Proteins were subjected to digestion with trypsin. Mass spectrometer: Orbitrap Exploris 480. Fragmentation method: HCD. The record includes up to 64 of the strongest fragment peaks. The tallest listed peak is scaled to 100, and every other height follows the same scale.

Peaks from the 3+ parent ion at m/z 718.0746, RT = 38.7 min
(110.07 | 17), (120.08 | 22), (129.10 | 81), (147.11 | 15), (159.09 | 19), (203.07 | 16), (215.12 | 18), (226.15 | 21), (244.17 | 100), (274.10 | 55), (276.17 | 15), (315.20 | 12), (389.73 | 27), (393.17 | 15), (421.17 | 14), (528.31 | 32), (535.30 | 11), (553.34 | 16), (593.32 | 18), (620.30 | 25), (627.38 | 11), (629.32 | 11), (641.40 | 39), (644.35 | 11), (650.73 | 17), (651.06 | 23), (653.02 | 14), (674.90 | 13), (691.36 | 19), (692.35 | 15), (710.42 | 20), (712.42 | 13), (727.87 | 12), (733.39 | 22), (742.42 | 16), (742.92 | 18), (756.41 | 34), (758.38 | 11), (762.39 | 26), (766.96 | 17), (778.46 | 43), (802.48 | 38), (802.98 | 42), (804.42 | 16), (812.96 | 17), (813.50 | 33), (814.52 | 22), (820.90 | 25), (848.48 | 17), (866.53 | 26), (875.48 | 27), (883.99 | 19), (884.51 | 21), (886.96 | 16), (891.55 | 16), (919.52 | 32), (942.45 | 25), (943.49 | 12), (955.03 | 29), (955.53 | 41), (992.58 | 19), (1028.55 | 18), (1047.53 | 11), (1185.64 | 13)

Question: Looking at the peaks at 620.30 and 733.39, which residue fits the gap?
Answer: Observed difference: 113.09. Matching residue: leucine or isoleucine (L/I). Residue mass: 113.08.

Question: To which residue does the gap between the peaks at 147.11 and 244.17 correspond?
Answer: The spacing comes out at 97.06. That corresponds to proline (P), residue mass 97.05.

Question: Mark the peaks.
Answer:
147.11	y1 +K
244.17	y2 +P
315.20	y3 +A
528.31	y6 +AAA
641.40	y7 +I
778.46	y8 +H
389.73	y8^2+
891.55	y9 +L
992.58	y10 +T
553.34	y11^2+ +L
674.90	y13^2+ +KD
710.42	y14^2+ +A
766.96	y15^2+ +L
802.48	y16^2+ +A
866.53	y17^2+ +K
650.73	y19^3+ +AF
203.07	b2 +SD
274.10	b3 +A
421.17	b4 +F
620.30	b6 +KA
733.39	b7 +L
804.42	b8 +A
756.41	b14^2+
812.96	b15^2+ +I
848.48	b16^2+ +A
883.99	b17^2+ +A
919.52	b18^2+ +A
955.03	b19^2+ +A
129.10	y1-H2O
226.15	y2-H2O
875.48	b17-NH3^2+
393.17	a4
276.17	FK internal
110.07	imm H
120.08	imm F
651.06	y19^3+ isotope
802.98	y16^2+ isotope
955.53	b19^2+ isotope

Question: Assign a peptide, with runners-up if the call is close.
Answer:
* SDAFKALAKDLTLHIAAAAPK	99%